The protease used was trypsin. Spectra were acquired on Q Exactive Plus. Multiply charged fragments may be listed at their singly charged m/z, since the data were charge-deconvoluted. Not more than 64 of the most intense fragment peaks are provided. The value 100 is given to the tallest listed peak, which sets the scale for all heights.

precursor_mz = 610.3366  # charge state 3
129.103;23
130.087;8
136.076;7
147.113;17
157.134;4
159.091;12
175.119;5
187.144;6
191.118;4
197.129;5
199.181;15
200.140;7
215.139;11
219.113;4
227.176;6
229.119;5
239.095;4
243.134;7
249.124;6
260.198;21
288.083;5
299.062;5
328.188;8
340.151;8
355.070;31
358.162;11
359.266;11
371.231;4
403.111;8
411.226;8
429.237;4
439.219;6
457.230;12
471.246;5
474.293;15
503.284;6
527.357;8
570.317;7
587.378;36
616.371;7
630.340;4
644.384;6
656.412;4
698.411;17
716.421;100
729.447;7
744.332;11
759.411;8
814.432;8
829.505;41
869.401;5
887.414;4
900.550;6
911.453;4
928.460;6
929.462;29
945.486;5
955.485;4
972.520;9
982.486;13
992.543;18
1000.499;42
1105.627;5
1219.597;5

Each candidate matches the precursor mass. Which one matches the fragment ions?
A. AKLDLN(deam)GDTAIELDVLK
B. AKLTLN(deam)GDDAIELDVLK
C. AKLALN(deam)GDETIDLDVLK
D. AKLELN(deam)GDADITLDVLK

AKLTLN(deam)GDDAIELDVLK (B).

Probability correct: 95%
Peak identities: 716.42 [y6]; 1000.50 [b10]; 829.51 [y7]; 587.38 [y5]; 929.46 [b9]; 129.10 [y1-H2O]; 260.20 [y2]; 698.41 [y6-H2O]; 147.11 [y1]; 474.29 [y4]; 982.49 [b10-H2O]; 457.23 [internal-ELDV]; 359.27 [y3]; 215.14 [internal-LT]; 358.16 [internal-ELD]; 403.11 [internal-N(deam)GDD]; 328.19 [internal-LDV]; 340.15 [internal-ELD-H2O]; 527.36 [b5]; 130.09 [y1-NH3]; 814.43 [b8]; 243.13 [internal-IE]; 200.14 [b2]; 187.14 [internal-LT-CO]; 900.55 [y8]; 197.13 [internal-LT-H2O]; 229.12 [internal-LN(deam)]; 288.08 [internal-N(deam)GD]; 471.25 [internal-IELD]; 911.45 [b9-H2O]